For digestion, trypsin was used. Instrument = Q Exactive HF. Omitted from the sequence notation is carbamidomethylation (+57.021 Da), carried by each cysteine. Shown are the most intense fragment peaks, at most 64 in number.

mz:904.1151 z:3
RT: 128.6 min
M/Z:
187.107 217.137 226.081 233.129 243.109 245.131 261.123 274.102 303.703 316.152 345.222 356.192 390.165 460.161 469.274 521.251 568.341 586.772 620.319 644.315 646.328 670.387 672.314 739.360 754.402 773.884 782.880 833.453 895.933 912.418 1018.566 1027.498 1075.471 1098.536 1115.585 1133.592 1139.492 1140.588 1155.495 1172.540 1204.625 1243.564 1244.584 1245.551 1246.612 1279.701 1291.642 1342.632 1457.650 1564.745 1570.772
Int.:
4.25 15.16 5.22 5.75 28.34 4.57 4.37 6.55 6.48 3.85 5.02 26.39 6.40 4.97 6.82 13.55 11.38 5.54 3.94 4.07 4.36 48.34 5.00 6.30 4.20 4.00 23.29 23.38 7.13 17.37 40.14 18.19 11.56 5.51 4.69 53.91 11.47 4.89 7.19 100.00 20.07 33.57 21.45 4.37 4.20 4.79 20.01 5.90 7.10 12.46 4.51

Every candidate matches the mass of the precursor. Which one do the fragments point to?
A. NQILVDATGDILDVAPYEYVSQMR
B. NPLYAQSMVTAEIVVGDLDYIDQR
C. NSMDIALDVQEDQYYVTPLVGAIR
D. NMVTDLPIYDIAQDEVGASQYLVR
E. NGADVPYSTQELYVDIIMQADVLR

Option A.

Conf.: 99%
Annotation:
| m/z | ion |
|---|---|
| 187.107 | internal VS |
| 226.081 | b(2)-NH3+ |
| 243.109 | b(2)+ |
| 261.123 | y(4)++ |
| 274.102 | internal TGD |
| 356.192 | b(3)+ |
| 390.165 | internal PYE |
| 469.274 | b(4)+ |
| 521.251 | y(4)+ |
| 568.341 | b(5)+ |
| 586.772 | y(9)++ |
| 620.319 | y(5)+ |
| 754.402 | b(7)+ |
| 912.418 | y(7)+ |
| 1027.498 | b(10)+ |
| 1075.471 | y(8)+ |
| 1140.588 | b(11)+ |
| 1155.495 | y(9)-NH3+ |
| 1172.540 | y(9)+ |
| 1243.564 | y(10)+ |
| 1342.632 | y(11)+ |
| 1457.650 | y(12)+ |
| 1570.772 | y(13)+ |